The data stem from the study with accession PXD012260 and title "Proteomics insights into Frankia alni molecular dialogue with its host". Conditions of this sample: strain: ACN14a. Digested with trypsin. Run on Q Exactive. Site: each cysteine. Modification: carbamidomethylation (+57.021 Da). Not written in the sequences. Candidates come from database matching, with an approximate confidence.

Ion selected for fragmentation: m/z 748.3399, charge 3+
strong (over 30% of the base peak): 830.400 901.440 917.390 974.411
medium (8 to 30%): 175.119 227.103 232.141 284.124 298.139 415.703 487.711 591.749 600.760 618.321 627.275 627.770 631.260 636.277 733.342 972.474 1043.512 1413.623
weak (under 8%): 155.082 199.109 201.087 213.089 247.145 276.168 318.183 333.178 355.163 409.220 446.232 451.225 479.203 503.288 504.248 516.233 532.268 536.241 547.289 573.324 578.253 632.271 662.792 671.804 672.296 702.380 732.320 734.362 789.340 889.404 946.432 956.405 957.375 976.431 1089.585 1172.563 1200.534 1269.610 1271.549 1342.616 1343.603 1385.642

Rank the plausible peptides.
RGCAADTGQGPEAAAPDATVDGR
Assignment confidence: almost certain
Not ruled out: none found

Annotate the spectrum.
[(155.082, "int. GP"), (175.119, "y1"), (199.109, "int. PE-CO"), (201.087, "int. EA"), (213.089, "int. PD"), (227.103, "int. PE"), (232.141, "y2"), (284.124, "int. GPE"), (298.139, "int. PEA"), (355.163, "int. GPEA"), (415.703, "y8++"), (446.232, "y4"), (451.225, "y9++"), (479.203, "b10-NH3++"), (487.711, "b10++"), (516.233, "b5"), (536.241, "b11++"), (547.289, "y5"), (591.749, "b12-H2O++"), (600.760, "b12++"), (618.321, "y6"), (627.275, "b13-H2O++"), (627.770, "b13-NH3++"), (631.260, "b6"), (636.277, "b13++"), (662.792, "b14-H2O++"), (671.804, "b14++"), (732.320, "b7"), (733.342, "y7"), (789.340, "b8"), (830.400, "y8"), (901.440, "y9"), (917.390, "b9"), (956.405, "b10-H2O"), (957.375, "b10-NH3"), (972.474, "y10"), (974.411, "b10"), (1043.512, "y11"), (1172.563, "y12"), (1269.610, "y13"), (1271.549, "b13"), (1413.623, "b15")]